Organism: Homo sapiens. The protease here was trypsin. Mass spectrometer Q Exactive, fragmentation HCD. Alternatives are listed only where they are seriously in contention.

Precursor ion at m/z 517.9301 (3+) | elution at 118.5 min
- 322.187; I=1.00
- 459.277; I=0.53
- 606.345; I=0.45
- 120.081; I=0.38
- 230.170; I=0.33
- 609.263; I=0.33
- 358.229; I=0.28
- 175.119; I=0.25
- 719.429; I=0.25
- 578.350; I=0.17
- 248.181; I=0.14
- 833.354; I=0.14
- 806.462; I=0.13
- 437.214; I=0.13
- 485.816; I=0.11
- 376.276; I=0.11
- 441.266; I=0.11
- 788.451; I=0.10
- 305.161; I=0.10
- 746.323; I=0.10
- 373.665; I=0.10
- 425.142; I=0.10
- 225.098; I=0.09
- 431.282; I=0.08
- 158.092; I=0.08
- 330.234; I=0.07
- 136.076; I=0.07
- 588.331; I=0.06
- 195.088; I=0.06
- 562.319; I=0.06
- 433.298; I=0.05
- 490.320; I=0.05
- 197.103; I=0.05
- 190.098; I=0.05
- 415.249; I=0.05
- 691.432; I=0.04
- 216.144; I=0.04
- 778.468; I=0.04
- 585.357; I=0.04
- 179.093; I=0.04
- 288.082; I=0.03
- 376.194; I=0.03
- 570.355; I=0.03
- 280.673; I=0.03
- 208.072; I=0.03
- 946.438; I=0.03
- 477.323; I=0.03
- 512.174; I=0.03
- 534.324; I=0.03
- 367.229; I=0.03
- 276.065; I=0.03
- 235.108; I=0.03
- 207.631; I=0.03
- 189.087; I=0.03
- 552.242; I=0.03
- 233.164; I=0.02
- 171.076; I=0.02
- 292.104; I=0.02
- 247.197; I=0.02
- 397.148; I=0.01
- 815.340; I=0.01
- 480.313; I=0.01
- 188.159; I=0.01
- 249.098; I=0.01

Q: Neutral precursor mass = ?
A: By the relation M = (m/z − 1.00728) × 3, M is 1550.768 Da.

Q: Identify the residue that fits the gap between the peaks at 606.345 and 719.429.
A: The residue matching the gap of 113.084 is leucine or isoleucine (L/I), residue mass 113.084.

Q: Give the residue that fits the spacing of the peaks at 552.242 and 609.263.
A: The gap is 57.021, which matches glycine (G), residue mass 57.021.

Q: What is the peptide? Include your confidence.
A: (tmt)-QTFLSHGDDFR
Conf.: 99%

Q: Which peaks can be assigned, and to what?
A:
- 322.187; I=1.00 y(2)
- 459.277; I=0.53 b(2)
- 606.345; I=0.45 b(3)
- 120.081; I=0.38 immonium F
- 230.170; I=0.33 tag ion
- 609.263; I=0.33 y(5)
- 358.229; I=0.28 b(1)
- 175.119; I=0.25 y(1)
- 719.429; I=0.25 b(4)
- 578.350; I=0.17 a(3)
- 248.181; I=0.14 none
- 833.354; I=0.14 y(7)
- 806.462; I=0.13 b(5)
- 437.214; I=0.13 y(3)
- 485.816; I=0.11 none
- 376.276; I=0.11 none
- 441.266; I=0.11 b(2)-H2O
- 788.451; I=0.10 b(5)-H2O
- 305.161; I=0.10 y(2)-NH3
- 746.323; I=0.10 y(6)
- 373.665; I=0.10 y(6)²⁺
- 425.142; I=0.10 int. HGDD
- 225.098; I=0.09 int. SH
- 431.282; I=0.08 a(2)
- 158.092; I=0.08 y(1)-NH3
- 330.234; I=0.07 a(1)
- 136.076; I=0.07 none
- 588.331; I=0.06 b(3)-H2O
- 195.088; I=0.06 int. HG
- 562.319; I=0.06 none
- 433.298; I=0.05 none
- 490.320; I=0.05 none
- 197.103; I=0.05 int. SH-CO
- 190.098; I=0.05 none
- 415.249; I=0.05 none
- 691.432; I=0.04 a(4)
- 216.144; I=0.04 none
- 778.468; I=0.04 a(5)
- 585.357; I=0.04 none
- 179.093; I=0.04 none
- 288.082; I=0.03 int. GDD
- 376.194; I=0.03 none
- 570.355; I=0.03 none
- 280.673; I=0.03 none
- 208.072; I=0.03 none
- 946.438; I=0.03 y(8)
- 477.323; I=0.03 none
- 512.174; I=0.03 none
- 534.324; I=0.03 none
- 367.229; I=0.03 none
- 276.065; I=0.03 none
- 235.108; I=0.03 none
- 207.631; I=0.03 none
- 189.087; I=0.03 none
- 552.242; I=0.03 y(4)
- 233.164; I=0.02 none
- 171.076; I=0.02 none
- 292.104; I=0.02 none
- 247.197; I=0.02 none
- 397.148; I=0.01 int. SHGD
- 815.340; I=0.01 y(7)-H2O
- 480.313; I=0.01 none
- 188.159; I=0.01 none
- 249.098; I=0.01 none

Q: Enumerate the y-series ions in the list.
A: y1, y2, y3, y4, y5, y6, y7 and y8.

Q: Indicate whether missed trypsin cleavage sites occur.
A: It has none.

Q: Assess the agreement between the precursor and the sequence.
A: That is an error of +0.3 ppm, since the calculated m/z is 517.9300.

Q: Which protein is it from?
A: Protein FAM83H (FAM83H, Q6ZRV2), residues 432 to 442.